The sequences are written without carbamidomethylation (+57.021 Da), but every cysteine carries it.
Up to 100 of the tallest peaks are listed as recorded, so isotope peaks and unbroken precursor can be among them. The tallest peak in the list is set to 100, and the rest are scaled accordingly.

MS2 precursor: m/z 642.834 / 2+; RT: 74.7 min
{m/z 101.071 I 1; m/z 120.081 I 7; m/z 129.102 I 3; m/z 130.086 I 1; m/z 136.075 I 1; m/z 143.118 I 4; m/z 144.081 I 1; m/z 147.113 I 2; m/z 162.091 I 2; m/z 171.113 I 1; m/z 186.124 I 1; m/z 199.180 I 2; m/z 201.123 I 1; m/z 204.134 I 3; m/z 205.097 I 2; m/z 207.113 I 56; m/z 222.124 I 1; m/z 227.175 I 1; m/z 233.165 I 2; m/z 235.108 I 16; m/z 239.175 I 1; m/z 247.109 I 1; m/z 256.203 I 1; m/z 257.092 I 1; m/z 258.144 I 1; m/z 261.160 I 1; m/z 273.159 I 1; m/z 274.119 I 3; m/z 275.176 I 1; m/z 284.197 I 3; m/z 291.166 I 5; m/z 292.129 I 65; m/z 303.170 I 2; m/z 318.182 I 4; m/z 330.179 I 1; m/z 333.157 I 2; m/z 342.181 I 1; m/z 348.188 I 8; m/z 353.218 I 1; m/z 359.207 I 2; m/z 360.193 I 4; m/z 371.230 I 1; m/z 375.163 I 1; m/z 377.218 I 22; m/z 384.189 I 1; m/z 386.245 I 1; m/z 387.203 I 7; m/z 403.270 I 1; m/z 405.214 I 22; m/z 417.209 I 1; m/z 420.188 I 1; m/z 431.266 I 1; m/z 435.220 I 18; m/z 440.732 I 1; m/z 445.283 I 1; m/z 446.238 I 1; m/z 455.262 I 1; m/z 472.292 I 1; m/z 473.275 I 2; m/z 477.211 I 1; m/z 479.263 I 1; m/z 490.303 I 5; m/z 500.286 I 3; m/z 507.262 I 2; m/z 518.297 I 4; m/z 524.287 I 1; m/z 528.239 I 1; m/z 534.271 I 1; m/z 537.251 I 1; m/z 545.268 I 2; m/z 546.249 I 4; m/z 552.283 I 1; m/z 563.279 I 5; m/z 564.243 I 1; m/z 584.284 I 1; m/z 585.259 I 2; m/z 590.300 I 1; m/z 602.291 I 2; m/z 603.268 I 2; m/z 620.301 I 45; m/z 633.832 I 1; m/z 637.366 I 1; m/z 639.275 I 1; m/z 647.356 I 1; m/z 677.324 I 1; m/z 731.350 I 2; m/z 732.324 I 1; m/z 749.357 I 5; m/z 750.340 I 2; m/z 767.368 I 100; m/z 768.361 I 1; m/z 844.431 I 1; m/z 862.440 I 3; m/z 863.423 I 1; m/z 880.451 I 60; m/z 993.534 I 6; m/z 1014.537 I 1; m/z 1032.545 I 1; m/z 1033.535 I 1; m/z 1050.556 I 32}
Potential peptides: {"SFGLIFGQSGSGK": "99%"}
Modified residues: none
Chemical formula: C58H89N15O18
Backbone bonds with an ion: 11 of 12
Observed mass: 1283.653 Da
Order taken from the database: S1-F2
Assignments: 147.113: y1+, 204.134: y2+, 291.166: y3+, 348.188: y4+, 435.220: y5+, 563.279: y6+, 620.301: y7+, 767.368: y8+, 384.189: y8++, 880.451: y9+, 440.732: y9++, 993.534: y10+, 1050.556: y11+, 235.108: b2+, 292.129: b3+, 405.214: b4+, 518.297: b5+, 129.102: y1-H2O+, 130.086: y1-NH3+, 186.124: y2-H2O+, 273.159: y3-H2O+, 330.179: y4-H2O+, 417.209: y5-H2O+, 545.268: y6-H2O+, 546.249: y6-NH3+, 602.291: y7-H2O+, 603.268: y7-NH3+, 749.357: y8-H2O+, 750.340: y8-NH3+, 862.440: y9-H2O+, 863.423: y9-NH3+, 1032.545: y11-H2O+, 1033.535: y11-NH3+, 274.119: b3-H2O+, 387.203: b4-H2O+, 500.286: b5-H2O+, 647.356: b6-H2O+, 207.113: a2+, 377.218: a4+, 490.303: a5+, 633.832: parent-H2O++, 143.118: int(GL-CO), 171.113: int(GL), 199.180: int(LI-CO), 205.097: int(FG), 227.175: int(LI), 233.165: int(IF-CO), 261.160: int(IF), 284.197: int(GLI), 318.182: int(FGL), 333.157: int(FGQ), 420.188: int(FGQS), 431.266: int(FGLI), 446.238: int(IFGQ), 101.071: imm. Q, 120.081: imm. F

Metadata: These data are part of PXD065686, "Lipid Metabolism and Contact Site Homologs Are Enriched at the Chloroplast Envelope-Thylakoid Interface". Origin (species): Lathyrus oleraceus. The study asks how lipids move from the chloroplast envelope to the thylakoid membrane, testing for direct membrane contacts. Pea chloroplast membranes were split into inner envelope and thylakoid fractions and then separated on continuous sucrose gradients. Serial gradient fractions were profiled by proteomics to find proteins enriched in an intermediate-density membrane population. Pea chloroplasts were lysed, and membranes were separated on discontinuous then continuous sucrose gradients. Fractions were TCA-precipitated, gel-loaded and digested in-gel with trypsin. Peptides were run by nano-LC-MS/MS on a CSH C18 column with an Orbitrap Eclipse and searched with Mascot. Conditions of this sample: material: chloroplast membrane fraction; extract: sucrose gradient membrane fraction, in-gel tryptic digest. The protein sample was treated with trypsin for digestion. Instrument = Orbitrap Eclipse.